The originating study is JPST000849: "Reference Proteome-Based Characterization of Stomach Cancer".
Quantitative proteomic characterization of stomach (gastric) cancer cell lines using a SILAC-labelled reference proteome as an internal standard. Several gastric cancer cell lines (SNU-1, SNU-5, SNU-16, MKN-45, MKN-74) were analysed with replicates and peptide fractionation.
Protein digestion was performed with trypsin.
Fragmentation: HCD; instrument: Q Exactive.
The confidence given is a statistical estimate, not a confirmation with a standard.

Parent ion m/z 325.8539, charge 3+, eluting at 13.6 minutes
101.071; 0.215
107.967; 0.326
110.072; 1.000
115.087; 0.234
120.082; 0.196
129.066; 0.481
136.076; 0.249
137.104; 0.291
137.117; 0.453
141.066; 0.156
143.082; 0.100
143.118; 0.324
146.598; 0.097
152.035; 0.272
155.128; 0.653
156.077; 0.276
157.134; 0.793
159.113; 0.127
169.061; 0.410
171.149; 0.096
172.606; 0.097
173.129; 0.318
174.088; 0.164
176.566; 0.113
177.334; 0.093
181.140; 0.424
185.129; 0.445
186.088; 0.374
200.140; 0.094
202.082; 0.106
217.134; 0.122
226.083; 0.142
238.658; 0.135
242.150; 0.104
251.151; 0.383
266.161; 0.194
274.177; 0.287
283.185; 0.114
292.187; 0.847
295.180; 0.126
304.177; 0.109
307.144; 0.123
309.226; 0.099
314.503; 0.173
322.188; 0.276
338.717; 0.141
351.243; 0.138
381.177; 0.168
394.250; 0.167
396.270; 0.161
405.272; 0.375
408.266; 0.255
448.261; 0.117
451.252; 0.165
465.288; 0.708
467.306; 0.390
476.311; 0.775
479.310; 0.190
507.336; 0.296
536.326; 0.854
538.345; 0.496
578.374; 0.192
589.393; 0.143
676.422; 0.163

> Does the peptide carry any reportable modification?
Yes, the peptide bears a heavy SILAC label on K9.

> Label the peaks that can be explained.
155.128 y1 +K(+8), 292.187 y2 +H, 146.598 y2++, 405.272 y3 +L, 476.311 y4 +A, 238.658 y4++, 589.393 y5 +L, 676.422 y6 +S, 338.717 y6++, 186.088 b2 +GQ, 137.117 y1-H2O, 274.177 y2-H2O, 451.252 y8-NH3++, 169.061 b2-NH3, 322.188 internal ALH, 101.071 immonium Q, 110.072 immonium H

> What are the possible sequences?
GQNSLALHK(+8) (confident)

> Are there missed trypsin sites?
None were missed.

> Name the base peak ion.
m/z: 110.072 | Ion: immonium H | Description: the immonium ion of histidine

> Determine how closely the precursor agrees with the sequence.
Taking 325.8536 as the calculated m/z, the error equals +1.0 ppm.